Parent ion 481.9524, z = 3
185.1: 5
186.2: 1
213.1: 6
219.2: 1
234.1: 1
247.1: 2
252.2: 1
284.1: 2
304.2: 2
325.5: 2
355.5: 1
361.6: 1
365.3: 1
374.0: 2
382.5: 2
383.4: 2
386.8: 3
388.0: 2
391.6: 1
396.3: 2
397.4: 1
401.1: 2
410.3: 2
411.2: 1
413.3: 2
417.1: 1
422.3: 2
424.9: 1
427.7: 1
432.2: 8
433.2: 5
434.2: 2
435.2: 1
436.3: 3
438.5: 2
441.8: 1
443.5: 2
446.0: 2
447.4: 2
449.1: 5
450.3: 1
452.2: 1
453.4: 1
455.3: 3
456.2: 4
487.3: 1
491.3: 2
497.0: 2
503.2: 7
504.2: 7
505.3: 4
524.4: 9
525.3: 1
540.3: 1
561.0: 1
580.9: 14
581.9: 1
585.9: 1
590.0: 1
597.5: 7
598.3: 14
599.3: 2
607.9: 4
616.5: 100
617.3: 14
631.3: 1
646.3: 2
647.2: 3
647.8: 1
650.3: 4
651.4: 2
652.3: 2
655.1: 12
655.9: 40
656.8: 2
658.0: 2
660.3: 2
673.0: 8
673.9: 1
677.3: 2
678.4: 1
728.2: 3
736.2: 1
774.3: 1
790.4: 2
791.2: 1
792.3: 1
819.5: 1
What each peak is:
y9²⁺	524.4
y10²⁺ +L	580.9
y11²⁺ +A	616.5
y12²⁺ +L	673.0
b2 +VL	213.1
b3 +A	284.1
a2	185.1
Peptide: VLALNNPPPRPQK (0.99)
Modifications: none; Cleavages seen: 4 of 12; Protein: Flagellum targeting protein kharon1 (TCDM_03483, V5B3K7); Protein positions: 16-28; Protein's organism: Trypanosoma cruzi; Observed mass: 1442.835 Da; Order taken from the database: N5-K13

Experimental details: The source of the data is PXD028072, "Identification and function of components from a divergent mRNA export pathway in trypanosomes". In terms of species, the sample is from Trypanosoma cruzi Dm28c. The sample: strain: Dm28c; treatment: pull-down bait TcSub2. Proteolytic enzyme: trypsin. Instrument of acquisition: LTQ Orbitrap XL ETD. The fragment scans are low resolution (about ±0.5 m/z).